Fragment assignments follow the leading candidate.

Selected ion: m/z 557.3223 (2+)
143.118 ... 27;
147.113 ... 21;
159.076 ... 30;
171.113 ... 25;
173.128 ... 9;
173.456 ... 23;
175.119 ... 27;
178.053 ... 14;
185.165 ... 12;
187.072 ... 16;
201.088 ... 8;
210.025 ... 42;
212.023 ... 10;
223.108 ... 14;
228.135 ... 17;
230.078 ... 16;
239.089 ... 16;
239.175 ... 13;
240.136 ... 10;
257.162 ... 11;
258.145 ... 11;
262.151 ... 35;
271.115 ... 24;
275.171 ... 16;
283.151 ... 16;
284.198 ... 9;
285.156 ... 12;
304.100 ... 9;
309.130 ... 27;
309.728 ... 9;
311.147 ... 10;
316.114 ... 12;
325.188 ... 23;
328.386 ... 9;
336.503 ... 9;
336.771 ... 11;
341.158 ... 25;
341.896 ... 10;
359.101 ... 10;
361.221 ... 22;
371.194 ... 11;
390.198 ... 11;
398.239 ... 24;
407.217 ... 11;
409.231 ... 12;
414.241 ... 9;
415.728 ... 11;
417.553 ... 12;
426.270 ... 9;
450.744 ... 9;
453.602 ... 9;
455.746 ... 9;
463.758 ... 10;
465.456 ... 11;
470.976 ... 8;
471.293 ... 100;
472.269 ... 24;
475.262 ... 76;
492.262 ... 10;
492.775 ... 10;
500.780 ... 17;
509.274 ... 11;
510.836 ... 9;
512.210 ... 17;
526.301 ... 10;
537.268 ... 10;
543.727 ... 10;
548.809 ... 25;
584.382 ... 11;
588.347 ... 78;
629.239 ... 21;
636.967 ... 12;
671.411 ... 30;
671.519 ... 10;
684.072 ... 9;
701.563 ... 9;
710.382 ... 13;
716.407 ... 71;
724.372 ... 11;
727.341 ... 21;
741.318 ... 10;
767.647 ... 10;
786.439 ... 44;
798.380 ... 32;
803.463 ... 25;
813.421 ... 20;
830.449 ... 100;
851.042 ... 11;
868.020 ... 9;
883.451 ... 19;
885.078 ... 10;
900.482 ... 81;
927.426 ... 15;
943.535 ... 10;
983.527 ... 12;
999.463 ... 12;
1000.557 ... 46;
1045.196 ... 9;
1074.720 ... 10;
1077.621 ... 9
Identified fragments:
- y1 +R, 175.12
- y2 +S, 262.15
- y3 +V, 361.22
- y4 +N, 475.26
- y5 +L, 588.35
- y6 +Q, 716.41
- y7 +N, 830.45
- y7^2, 415.73
- y8 +L, 943.54
- y8^2, 472.27
- y9 +G, 1000.56
- y9^2, 500.78
- b2 +LG, 171.11
- b3 +L, 284.20
- b4 +N, 398.24
- b5 +Q, 526.30
- y7-17, 813.42
- y7-17^2, 407.22
- y8-17^2, 463.76
- y9-17, 983.53
- y9-17^2, 492.26
- b5-17, 509.27
- a2, 143.12
- parent-17^2, 548.81
- int(GLN), 285.16
Top hit: LGLNQLNVSR 99%
Modifications: none | Elemental formula: C47H84N16O15 | Monoisotopic mass: 1112.6302 Da | Explained intensity: 37% | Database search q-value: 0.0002 | Precursor neutral mass: 1112.630 Da

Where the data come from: The biological source of the sample is Dehalococcoides mccartyi CBDB1. Recorded for this sample: strain: CBDB1; material: cells; medium: carbonate-buffered synthetic medium with acetate, hydrogen and 1,2,3-trichlorobenzene. Digestion protease: trypsin.